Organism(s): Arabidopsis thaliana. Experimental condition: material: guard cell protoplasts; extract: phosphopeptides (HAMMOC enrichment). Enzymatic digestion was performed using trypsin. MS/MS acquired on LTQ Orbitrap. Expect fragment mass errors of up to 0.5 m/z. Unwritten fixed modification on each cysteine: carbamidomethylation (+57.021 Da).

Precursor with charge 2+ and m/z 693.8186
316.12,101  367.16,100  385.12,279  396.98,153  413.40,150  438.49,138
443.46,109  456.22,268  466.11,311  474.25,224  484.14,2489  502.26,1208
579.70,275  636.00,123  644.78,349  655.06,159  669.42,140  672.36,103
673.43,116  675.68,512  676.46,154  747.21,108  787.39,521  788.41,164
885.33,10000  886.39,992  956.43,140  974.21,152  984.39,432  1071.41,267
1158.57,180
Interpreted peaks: 885.33 [y_7], 984.39 [y_8], 1071.41 [y_9], 579.70 [y_10^2], 502.26 [b_5], 787.39 [y_7-98], 385.12 [b_4-18], 484.14 [b_5-18], 474.25 [a_5], 788.41 [y_7-98 iso1]
Sequence: DLSSVPDFLS[+79.9663]AR
Probability: 99%
Runners-up: none close
Modified residues: phosphorylation on S10 | Theoretical neutral mass: 1385.6228 Da | Matched intensity: 78% | Cleavages seen: 4 of 11 | Measured neutral mass: 1385.623 Da | Residues whose order the peaks leave open: D1-L2, P6-R12